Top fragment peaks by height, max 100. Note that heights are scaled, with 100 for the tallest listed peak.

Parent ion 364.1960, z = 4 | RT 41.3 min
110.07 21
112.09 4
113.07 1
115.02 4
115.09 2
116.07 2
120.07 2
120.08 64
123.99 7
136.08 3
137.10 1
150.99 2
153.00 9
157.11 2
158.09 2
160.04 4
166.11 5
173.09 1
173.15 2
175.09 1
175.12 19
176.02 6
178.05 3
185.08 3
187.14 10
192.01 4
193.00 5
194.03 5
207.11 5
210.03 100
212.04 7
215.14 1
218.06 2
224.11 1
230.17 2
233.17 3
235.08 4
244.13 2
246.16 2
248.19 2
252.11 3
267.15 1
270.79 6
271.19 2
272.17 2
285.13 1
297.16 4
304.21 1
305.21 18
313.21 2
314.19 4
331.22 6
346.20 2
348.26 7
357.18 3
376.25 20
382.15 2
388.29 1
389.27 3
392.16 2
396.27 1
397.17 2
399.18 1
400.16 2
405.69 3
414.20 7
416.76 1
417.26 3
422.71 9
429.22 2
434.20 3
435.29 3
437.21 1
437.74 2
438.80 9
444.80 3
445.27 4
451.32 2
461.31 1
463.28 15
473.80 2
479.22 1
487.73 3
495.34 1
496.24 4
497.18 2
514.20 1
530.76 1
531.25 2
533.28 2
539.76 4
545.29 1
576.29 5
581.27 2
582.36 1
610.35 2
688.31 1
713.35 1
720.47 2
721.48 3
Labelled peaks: y1 = 175.12; y2 = 331.22; y2^2 = 166.11; y4^2 = 297.16; y5^3 = 244.13; y6^2 = 422.71; y7^2 = 496.24; y8^2 = 539.76; b1 = 376.25; b2 = 463.28; b3 = 610.35; y1-H2O = 157.11; y1-NH3 = 158.09; y2-H2O = 313.21; y2-NH3 = 314.19; y3-NH3 = 429.22; y4-NH3 = 576.29; y5-NH3 = 713.35; y5-NH3^2 = 357.18; y6-NH3^2 = 414.20; y7-NH3^2 = 487.73; y8-H2O^2 = 530.76; y8-NH3^2 = 531.25; b2-H2O = 445.27; a1 = 348.26; a2 = 435.29; a3 = 582.36; int(NH-CO) = 224.11; int(NH) = 252.11; int(HF) = 285.13; int(FNH) = 399.18; int(HFD) = 400.16; int(NHFD) = 514.20; immonium H = 110.07; immonium R-NH3 = 112.09; immonium F = 120.08; tag ion = 305.21
Possible peptides:
1. [TMTpro]-ASFNHFDRR | confident
Cleavages seen: 7 of 8 | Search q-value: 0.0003 | Neutral mass: 1452.755 Da

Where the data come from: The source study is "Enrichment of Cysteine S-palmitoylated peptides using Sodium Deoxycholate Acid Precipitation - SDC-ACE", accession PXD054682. The study covers Acyrthosiphon pisum and Mus musculus. Experimental condition: material: tissue membrane protein fraction (pooled TMT mix of six tissues); tmt channels: kidney, heart, brain, liver, brown adipose tissue, white adipose tissue (2 replicates each), tissue mixture; extract: SDC-ACE enriched de-palmitoylated peptides; method: TMTpro labelling, high pH RP fractionation, Orbitrap Exploris 480, HCD; fraction: high pH fraction 05. Peptides were generated by digestion with trypsin. The method of fragmentation was HCD.